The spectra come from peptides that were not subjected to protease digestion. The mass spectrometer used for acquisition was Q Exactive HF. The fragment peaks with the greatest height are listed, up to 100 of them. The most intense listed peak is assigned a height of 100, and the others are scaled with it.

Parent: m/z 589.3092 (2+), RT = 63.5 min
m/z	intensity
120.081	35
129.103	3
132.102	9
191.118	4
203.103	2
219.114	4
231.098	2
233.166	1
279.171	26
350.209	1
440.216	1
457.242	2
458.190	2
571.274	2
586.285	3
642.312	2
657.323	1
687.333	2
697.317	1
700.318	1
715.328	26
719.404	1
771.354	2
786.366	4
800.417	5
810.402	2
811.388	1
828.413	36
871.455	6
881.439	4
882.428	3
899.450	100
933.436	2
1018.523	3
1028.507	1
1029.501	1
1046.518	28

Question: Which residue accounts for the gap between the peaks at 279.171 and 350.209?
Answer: The separation is 71.038, consistent with alanine (A) at residue mass 71.037.

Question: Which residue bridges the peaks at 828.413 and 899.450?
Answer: Peak-to-peak difference 71.037; matches alanine (A), residue mass 71.037.

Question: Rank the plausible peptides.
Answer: KEAQEEIAFL
Estimated probability: 0.99
Also possible: none found

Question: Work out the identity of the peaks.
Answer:
  132.102 y(1)
  279.171 y(2)
  350.209 y(3)
  457.242 b(4)
  586.285 b(5)
  715.328 b(6)
  828.413 b(7)
  899.450 b(8)
  1046.518 b(9)
  440.216 b(4)-NH3
  697.317 b(6)-H2O
  810.402 b(7)-H2O
  811.388 b(7)-NH3
  881.439 b(8)-H2O
  882.428 b(8)-NH3
  1028.507 b(9)-H2O
  1029.501 b(9)-NH3
  687.333 a(6)
  800.417 a(7)
  871.455 a(8)
  1018.523 a(9)
  191.118 int AF-CO
  219.114 int AF
  458.190 int EAQE
  120.081 imm(F)

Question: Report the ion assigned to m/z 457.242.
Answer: m/z: 457.242 | Ion: b(4) | Description: the first 4 residues (KEAQ), charge 1+

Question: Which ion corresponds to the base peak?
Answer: What appears at m/z 899.450 is b(8), namely the first 8 residues (KEAQEEIA), charge 1+.

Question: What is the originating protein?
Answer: Golgin subfamily B member 1 (GOLGB1, Q14789), residues 567 to 576.